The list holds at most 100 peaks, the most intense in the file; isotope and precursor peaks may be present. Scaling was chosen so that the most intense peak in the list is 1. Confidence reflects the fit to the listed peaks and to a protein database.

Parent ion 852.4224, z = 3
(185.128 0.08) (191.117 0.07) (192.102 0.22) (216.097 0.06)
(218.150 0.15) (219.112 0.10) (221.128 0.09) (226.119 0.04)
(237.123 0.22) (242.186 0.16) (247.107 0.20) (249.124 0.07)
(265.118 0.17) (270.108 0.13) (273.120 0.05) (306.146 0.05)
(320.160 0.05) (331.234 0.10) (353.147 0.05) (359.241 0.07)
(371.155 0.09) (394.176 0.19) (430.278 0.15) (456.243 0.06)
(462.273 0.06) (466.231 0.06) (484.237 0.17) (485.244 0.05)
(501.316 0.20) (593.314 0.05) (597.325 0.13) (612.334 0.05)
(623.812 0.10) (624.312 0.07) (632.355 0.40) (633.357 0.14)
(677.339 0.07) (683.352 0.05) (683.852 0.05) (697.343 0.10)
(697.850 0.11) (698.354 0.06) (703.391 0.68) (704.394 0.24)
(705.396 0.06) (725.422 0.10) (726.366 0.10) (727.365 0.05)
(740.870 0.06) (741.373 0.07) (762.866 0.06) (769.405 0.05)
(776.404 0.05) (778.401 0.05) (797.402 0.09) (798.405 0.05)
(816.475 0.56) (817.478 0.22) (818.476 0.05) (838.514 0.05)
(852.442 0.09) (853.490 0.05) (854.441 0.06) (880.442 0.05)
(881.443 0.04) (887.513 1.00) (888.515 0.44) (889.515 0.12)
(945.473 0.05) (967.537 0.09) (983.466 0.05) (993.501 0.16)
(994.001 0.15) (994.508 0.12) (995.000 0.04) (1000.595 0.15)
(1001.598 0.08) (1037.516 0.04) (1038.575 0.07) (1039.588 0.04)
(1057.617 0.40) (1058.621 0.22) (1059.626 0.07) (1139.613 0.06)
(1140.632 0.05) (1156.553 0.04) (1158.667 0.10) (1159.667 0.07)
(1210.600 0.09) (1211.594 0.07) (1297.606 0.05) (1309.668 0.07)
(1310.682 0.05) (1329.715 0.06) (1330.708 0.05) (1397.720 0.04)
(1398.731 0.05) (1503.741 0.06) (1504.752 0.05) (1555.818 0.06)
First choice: YTFASPGAGSLGHVNIENFMMLAK, 99%
Mods: none
Calculated mass: 2554.2349 Da
Precursor mass error: +4.1 ppm
Explained intensity: 18%
Bonds covered: 10 of 23
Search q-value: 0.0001
Source protein: Extra-cytoplasmic Solute Receptor (bug, Q1LHJ6)
Precursor neutral mass: 2554.245 Da
Residues whose order the peaks leave open: Y1-T2, F3-S5, P6-L11, G12-H13, N15-I16, E17-F19, A23-K24
Identified fragments: y2 218.150, a2 237.123, b2-H2O 247.107, b2 265.118, y3 331.234, b3-H2O 394.176, y4 462.273, y5 593.314, y8 983.466, y19 2+ 993.501, y19 2+ iso1 994.001, y19 2+ iso2 994.508, y19 2+ iso3 995.000, y10 1210.600, y10 iso1 1211.594, y11 1309.668, y11 iso1 1310.682, y13 1503.741, y13 iso1 1504.752
Likely interfering peptide: IKPGDTLIEATSGNTGIALAMAAAIR (3+, m/z 852.47): b2 242.186, y3 359.241, y4 430.278, y5 501.316, b6 612.334, y6 632.355, y7 703.391, b7 725.422, y8 816.475, y9 887.513, y10 1000.595, y11 1057.617, y12 1158.667, b14 1397.720

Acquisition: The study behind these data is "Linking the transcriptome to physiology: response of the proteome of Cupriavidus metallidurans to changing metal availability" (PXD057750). Organism(s): Cupriavidus metallidurans CH34. Recorded for this sample: medium: Tris-buffered mineral salt medium with sodium gluconate. Peptides were generated by digestion with trypsin. For these measurements the instrument was Orbitrap Exploris 480 and fragmentation was done by HCD.